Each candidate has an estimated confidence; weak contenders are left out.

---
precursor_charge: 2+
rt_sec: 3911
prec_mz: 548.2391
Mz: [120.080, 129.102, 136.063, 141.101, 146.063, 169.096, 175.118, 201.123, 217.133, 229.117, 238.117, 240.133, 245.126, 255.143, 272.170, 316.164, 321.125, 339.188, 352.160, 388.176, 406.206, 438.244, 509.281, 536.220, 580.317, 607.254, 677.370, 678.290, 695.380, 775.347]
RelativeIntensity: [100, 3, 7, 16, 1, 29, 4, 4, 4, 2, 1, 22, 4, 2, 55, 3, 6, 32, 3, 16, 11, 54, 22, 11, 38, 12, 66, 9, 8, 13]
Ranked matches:
- [+42.0106]-MFPAAPS[+79.9663]PR 0.99
Share of listed intensity explained: 93% | Bond coverage: 6 of 8 | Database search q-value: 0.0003 | Protein match: Nuclear pore complex protein Nup133 (NUP133, Q8WUM0) | Order taken from the database: M1-F2, P6-S7
Matched peaks:
120.080 → immonium F
141.101 → internal-PA-CO
146.063 → a1
169.096 → internal-PA
175.118 → y1
217.133 → internal-FP-CO
240.133 → internal-PAA
245.126 → internal-FP
255.143 → y2-NH3
272.170 → y2
316.164 → internal-FPA
321.125 → b2
339.188 → y7-H3PO4++
388.176 → y7++
438.244 → y4-H3PO4
509.281 → y5-H3PO4
536.220 → y4
580.317 → y6-H3PO4
607.254 → y5
677.370 → y7-H3PO4
678.290 → y6
775.347 → y7

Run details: The sample originates from Homo sapiens. The sample: material: cancer cell line. The sample was digested using trypsin. The mass spectrometer was Q Exactive Plus.